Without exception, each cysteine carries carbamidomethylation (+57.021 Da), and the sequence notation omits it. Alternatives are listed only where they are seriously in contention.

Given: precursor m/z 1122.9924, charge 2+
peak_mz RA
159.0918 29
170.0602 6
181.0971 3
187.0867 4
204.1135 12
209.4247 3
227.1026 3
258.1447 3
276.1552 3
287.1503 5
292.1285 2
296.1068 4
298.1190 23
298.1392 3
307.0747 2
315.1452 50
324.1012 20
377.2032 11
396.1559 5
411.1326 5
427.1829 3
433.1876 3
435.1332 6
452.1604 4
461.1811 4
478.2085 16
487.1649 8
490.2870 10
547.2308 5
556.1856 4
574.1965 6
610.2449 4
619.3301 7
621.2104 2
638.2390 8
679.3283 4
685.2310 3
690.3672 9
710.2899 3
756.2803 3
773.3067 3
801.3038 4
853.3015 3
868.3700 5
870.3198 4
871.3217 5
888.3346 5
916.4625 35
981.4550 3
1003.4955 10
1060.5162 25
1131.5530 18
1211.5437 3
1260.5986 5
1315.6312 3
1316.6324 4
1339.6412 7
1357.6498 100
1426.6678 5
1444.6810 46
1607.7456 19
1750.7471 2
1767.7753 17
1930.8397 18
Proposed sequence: WQYCYSPEAGSPEAELTEK - high
Modifications: only the fixed ones
Chemical formula: C99H141N23O35S
Explained intensity: 87%
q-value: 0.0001
Species: Synechocystis sp.
Measured neutral mass: 2243.970 Da
Order taken from the database: W1-Q2, P12-E13, E18-K19
Peaks accounted for:
276.1552 y2
377.2032 y3
490.2870 y4
619.3301 y5
690.3672 y6
916.4625 y8
1003.4955 y9
1060.5162 y10
1131.5530 y11
1260.5986 y12
1357.6498 y13
679.3283 y13 2+
1444.6810 y14
1607.7456 y15
1767.7753 y16
1930.8397 y17
315.1452 b2
478.2085 b3
638.2390 b4
801.3038 b5
888.3346 b6
258.1447 y2-H2O
1339.6412 y13-H2O
1426.6678 y14-H2O
1750.7471 y16-NH3
298.1190 b2-NH3
461.1811 b3-NH3
621.2104 b4-NH3
870.3198 b6-H2O
287.1503 a2
610.2449 a4
773.3067 a5
227.1026 int(PE)
292.1285 int(QY)
296.1068 int(YC-CO)
298.1392 int(PEA)
324.1012 int(YC)
411.1326 int(CYS)
427.1829 int(PEAE)
452.1604 int(QYC)
487.1649 int(YCY)
574.1965 int(YCYS)
159.0918 W immonium

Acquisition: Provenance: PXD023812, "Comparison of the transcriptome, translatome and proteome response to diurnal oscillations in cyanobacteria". Derived from Synechocystis sp. PCC 6803 substr. GT-I. Sample conditions: strain: PCC 6803 substrain GT-I; material: cells; medium: BG-11; setting: turbidostat photobioreactor, artificial day-night light regime, 7% CO2. Enzymatic digestion was performed using trypsin. Fragmentation by HCD; spectra measured on Q Exactive HF.